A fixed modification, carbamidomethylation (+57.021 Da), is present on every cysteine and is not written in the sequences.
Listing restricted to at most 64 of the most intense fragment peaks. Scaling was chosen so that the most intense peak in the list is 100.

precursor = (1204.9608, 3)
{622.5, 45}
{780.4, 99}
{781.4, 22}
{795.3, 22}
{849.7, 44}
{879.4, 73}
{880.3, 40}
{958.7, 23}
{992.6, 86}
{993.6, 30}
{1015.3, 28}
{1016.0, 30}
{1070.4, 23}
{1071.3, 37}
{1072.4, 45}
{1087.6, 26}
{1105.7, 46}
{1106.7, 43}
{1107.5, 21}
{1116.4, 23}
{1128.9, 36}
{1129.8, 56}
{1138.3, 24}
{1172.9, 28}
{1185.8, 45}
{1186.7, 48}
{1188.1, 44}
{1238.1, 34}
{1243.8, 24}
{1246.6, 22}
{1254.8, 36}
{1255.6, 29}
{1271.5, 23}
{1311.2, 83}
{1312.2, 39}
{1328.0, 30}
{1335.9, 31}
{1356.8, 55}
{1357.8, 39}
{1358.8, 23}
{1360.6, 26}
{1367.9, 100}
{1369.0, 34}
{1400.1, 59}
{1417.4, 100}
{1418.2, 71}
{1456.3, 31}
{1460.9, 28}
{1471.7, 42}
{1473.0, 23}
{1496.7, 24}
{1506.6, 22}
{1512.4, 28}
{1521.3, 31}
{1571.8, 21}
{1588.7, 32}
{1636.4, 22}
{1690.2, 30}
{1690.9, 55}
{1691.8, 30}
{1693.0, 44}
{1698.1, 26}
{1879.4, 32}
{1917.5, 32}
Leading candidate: TQIETELKEICKDVLDILDNHLIVSATTGESK 99%
Mods: only the fixed ones; Precursor mass error: +0.0 ppm; Share of listed intensity explained: 61%; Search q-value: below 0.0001; Observed mass: 3611.861 Da; Order not fixed by the main ion series: T1-T5, C11-K12, V14-D16, N20-H21, T27-E30, S31-K32
Interpreted peaks: 622.5 -> y6, 780.4 -> y8 +SA, 879.4 -> y9 +V, 992.6 -> y10 +I, 1105.7 -> y11 +L, 1356.8 -> y13 +NH, 1471.7 -> y14 +D, 1698.1 -> y16 +IL, 849.7 -> y16 2+, 1070.4 -> y20 2+, 1271.5 -> y23 2+ +ICK, 1335.9 -> y24 2+ +E, 1400.1 -> y25 2+ +K, 1456.3 -> y26 2+ +L, 1521.3 -> y27 2+ +E, 1072.4 -> b9, 1185.8 -> b10 +I, 1588.7 -> b13 +CKD, 795.3 -> b13 2+, 958.7 -> b16 2+ +VLD, 1015.3 -> b17 2+ +I, 1254.8 -> b21 2+, 1311.2 -> b22 2+ +L, 1367.9 -> b23 2+ +I, 1417.4 -> b24 2+ +V, 1460.9 -> b25 2+ +S, 1496.7 -> b26 2+ +A, 1690.2 -> b30 2+, 1087.6 -> y11-H2O, 1128.9 -> y30 3+ or b19 2+, 1571.8 -> b13-NH3 or y28 2+, 781.4 -> y8 isotope, 880.3 -> y9 isotope, 993.6 -> y10 isotope, 1357.8 -> y13 isotope

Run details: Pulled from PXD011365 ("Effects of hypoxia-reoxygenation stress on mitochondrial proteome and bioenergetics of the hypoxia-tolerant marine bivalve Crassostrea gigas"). Taxonomy: Magallana gigas. Experimental condition: material: gill mitochondria; extract: phosphoprotein-enriched mitochondrial proteins. Proteins were proteolysed with trypsin. Fragment m/z values are accurate only to about 0.5.